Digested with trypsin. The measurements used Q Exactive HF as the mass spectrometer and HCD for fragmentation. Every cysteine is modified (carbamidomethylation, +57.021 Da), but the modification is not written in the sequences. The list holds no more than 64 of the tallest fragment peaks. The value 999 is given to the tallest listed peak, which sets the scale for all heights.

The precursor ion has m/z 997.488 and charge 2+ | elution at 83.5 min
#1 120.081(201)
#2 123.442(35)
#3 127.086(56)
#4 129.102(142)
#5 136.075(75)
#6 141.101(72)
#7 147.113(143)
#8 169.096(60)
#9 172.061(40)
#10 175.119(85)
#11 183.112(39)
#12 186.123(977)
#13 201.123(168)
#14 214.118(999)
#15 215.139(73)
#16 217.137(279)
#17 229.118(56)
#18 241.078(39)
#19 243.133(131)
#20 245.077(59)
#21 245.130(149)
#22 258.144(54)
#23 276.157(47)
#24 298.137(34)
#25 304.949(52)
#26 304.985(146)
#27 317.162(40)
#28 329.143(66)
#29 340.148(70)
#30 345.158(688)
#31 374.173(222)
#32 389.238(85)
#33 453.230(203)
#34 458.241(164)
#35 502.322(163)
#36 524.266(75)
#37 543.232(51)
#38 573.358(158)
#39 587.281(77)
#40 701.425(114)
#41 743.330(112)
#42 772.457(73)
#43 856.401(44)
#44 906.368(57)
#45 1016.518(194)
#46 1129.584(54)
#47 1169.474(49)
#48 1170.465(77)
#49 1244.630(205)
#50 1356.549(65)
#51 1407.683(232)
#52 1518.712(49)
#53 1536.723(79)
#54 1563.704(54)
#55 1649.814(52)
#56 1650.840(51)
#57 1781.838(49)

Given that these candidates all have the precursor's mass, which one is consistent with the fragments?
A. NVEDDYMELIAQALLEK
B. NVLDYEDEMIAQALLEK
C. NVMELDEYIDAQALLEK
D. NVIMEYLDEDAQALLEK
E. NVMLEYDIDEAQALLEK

E = NVMLEYDIDEAQALLEK. Compare the matched b and y ions: 8 for A, 8 for B, 12 for C, 14 for D and 16 for E.

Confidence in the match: very strong, 99%
Identified fragments: y1 147.113, y2 276.157, y3 389.238, y4 502.322, y5 573.358, y6 701.425, y7 772.457, y9 1016.518, y11 1244.630, y12 1407.683, y13 1536.723, y14 1649.814, b2 214.118, b3 345.158, b4 458.241, b5 587.281, y1-18 129.102, y2-18 258.144, y13-18 1518.712, a2 186.123, a3 317.162, internal DI-28 201.123, internal LE-28 215.139, internal ML-28 217.137, internal DI 229.118, internal LE 243.133, internal DE 245.077, internal ML 245.130, internal EAQ 329.143, internal MLE 374.173, Imm-Y 136.075